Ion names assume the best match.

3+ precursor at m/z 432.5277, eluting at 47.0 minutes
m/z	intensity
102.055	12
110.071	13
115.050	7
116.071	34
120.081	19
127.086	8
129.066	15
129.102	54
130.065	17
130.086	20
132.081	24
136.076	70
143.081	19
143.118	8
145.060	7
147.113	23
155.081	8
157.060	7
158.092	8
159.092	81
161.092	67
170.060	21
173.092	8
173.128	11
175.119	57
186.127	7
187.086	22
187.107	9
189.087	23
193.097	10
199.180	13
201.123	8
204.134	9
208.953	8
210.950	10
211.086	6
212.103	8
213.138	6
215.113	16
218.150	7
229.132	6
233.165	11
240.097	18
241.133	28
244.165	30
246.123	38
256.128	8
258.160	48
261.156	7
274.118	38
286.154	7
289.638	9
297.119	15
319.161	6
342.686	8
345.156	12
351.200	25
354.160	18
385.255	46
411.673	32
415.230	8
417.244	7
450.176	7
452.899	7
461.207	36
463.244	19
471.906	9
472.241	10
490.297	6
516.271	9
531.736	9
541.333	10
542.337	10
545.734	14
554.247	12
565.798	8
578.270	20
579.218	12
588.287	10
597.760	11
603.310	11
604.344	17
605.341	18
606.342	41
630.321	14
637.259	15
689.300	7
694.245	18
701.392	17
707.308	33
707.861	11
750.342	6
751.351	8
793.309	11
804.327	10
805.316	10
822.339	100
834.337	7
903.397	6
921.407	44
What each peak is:
147.113 y1
463.244 y3
578.270 y4
289.638 y4 2+
707.308 y5
354.160 y5 2+
822.339 y6
411.673 y6 2+
921.407 y7
461.207 y7 2+
554.247 y8 2+
597.760 y9 2+
189.087 b2
129.102 y1-H2O
130.086 y1-NH3
689.300 y5-H2O
345.156 y5-H2O 2+
804.327 y6-H2O
805.316 y6-NH3
903.397 y7-H2O
545.734 y8-NH3 2+
161.092 a2
102.055 E immonium
159.092 W immonium
Possible sequences:
#1 TSWVDEDRC(+57.02)K 99%
Mods: carbamidomethylation on C9; Elemental formula: C53H82N16O20S; Calculated mass: 1294.5612 Da; Explained intensity: 37%; Bonds covered: 8 of 9; Order not fixed by the main ion series: R8-C9

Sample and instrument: Experimental condition: organism: microbial mat metagenome (Epsilon- and Gammaproteobacteria); material: filamentous microbial biofilm; setting: shallow-water marine gas vent, about 3 m depth; extract: total protein, Laemmli buffer and urea, in-gel trypsin digest; method: label-free nanoLC-MS/MS, C18, Q Exactive HF, data-dependent acquisition. Digestion was done with trypsin.